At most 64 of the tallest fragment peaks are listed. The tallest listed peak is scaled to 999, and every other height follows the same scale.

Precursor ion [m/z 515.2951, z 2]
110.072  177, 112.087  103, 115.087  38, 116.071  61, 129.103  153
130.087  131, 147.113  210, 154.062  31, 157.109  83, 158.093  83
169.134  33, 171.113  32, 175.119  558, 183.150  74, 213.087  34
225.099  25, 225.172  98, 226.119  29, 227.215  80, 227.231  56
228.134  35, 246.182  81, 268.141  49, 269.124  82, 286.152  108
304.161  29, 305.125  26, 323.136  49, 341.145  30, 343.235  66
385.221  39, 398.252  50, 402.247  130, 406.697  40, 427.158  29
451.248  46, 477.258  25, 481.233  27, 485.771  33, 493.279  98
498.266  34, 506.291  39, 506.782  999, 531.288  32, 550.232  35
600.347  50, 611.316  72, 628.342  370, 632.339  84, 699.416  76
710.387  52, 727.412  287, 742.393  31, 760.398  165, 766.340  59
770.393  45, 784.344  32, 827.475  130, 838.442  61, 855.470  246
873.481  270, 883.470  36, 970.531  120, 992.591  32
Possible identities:
  RLQTEVQR, probability 0.99
PTMs: none; Elemental formula: C42H76N16O14; Calculated mass: 1028.5727 Da; Error: +2.9 ppm; Bonds covered: 7 of 7; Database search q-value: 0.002; Species: Danio rerio; Observed mass: 1028.576 Da
Labelled peaks: 506.782 p-NH3++, 175.119 y1, 628.342 b5, 727.412 b6, 873.481 y7, 855.470 b7, 760.398 y6, 402.247 y3, 827.475 a7, 286.152 y2-NH3, 112.087 R-NH3 immonium, 632.339 y5, 157.109 y1-H2O, 158.093 y1-NH3, 699.416 a6, 611.316 b5-NH3, 838.442 b7-NH3, 710.387 b6-NH3, 398.252 b3, 600.347 a5, 506.291 p-H2O++, 385.221 y3-NH3, 228.134 int VQ, 531.288 y4, 742.393 y6-H2O

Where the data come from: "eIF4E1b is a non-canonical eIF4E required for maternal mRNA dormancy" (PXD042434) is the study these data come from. In terms of species, the sample is from Danio rerio. The proteins were cleaved with trypsin. The data were collected using HCD fragmentation.